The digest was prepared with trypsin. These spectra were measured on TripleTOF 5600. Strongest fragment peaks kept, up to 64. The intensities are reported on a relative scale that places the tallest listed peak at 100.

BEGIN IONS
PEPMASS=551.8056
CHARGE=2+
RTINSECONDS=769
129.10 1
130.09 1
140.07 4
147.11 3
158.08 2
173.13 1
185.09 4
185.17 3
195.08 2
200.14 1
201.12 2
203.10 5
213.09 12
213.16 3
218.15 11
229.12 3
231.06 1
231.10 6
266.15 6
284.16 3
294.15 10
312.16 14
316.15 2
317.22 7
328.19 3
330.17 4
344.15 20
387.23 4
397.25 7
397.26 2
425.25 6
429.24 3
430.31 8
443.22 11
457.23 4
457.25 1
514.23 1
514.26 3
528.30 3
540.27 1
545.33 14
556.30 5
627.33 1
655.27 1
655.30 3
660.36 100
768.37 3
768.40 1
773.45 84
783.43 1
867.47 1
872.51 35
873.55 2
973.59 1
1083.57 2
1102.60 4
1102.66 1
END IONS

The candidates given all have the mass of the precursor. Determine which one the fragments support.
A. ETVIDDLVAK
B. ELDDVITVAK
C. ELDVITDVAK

Option A: ETVIDDLVAK.

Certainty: almost certain
Assigned peaks: 660.36 is y6; 773.45 is y7; 872.51 is y8; 344.15 is internal-IDD; 312.16 is b3-H2O; 545.33 is y5; 213.09 is b2-H2O; 443.22 is internal-VIDD; 218.15 is y2; 430.31 is y4; 317.22 is y3; 425.25 is b4-H2O; 231.10 is b2; 203.10 is a2; 457.23 is internal-IDDL; 330.17 is b3; 1102.60 is prec; 387.23 is y7++; 655.30 is b6-H2O; 185.17 is internal-VI-CO; 429.24 is internal-TVID; 328.19 is internal-VID; 229.12 is internal-ID; 528.30 is y5-NH3; 147.11 is y1; 213.16 is internal-VI; 201.12 is y2-NH3; 129.10 is y1-H2O; 130.09 is y1-NH3; 540.27 is b5-H2O; 231.06 is internal-DD; 200.14 is y2-H2O